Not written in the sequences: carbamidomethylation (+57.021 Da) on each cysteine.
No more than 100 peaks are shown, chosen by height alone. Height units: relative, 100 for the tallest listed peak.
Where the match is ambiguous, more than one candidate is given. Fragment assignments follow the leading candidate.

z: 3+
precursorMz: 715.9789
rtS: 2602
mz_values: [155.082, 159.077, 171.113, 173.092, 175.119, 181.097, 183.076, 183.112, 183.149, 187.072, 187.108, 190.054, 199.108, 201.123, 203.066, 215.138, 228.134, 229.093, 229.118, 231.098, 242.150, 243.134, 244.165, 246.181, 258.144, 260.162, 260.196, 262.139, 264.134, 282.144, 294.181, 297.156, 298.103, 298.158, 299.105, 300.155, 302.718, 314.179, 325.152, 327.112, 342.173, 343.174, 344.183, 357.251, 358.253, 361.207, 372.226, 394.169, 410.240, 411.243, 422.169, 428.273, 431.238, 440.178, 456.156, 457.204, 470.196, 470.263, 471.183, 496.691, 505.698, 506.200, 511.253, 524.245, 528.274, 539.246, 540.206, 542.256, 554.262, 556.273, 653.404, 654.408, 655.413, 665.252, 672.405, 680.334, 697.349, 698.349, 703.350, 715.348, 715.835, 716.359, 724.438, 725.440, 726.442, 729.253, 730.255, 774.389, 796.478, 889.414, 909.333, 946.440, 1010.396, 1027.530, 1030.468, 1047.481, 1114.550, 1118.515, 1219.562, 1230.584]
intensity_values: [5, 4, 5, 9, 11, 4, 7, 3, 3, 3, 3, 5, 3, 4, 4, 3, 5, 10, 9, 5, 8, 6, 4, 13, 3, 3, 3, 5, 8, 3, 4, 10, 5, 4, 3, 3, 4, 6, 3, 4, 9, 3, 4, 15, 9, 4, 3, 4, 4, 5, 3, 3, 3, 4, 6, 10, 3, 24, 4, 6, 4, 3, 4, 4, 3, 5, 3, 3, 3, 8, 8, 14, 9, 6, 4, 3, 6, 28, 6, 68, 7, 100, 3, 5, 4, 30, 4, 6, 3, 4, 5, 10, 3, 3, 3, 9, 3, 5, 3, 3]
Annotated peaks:
  190.054 b1
  294.181 y2
  300.155 y5-NH3^2
  327.112 b2
  431.238 y3
  456.156 b3
  505.698 b9-H2O^2
  506.200 b9-H2O^2 isotope
  524.245 y10^2
  665.252 b6-CH4SO
  703.350 y6
  729.253 b6
  730.255 b6 isotope
  774.389 y7
  889.414 y8
  909.333 b8-H2O
  946.440 y9
  1010.396 b9-H2O
  1030.468 y10-NH3
  1047.481 y10
  1118.515 y11
  1219.562 y12
Ranked matches:
  (+42.01)-M(+15.99)HESGEPTTATGDASANHFK (99%)
Formula: C88H132N26O35S; Explained intensity: 18%; Bond coverage: 13 of 19; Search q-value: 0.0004; Protein's organism: Caenorhabditis elegans; Precursor neutral mass: 2144.915 Da; Residues whose order the peaks leave open: S4-E6, P7-T8, S15-N17, F19-K20

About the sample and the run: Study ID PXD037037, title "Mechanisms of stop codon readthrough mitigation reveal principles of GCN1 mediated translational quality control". Species listed for the study: Caenorhabditis elegans and Homo sapiens. The proteins were cleaved with trypsin. MS instrument: Q Exactive HF | fragmentation: HCD.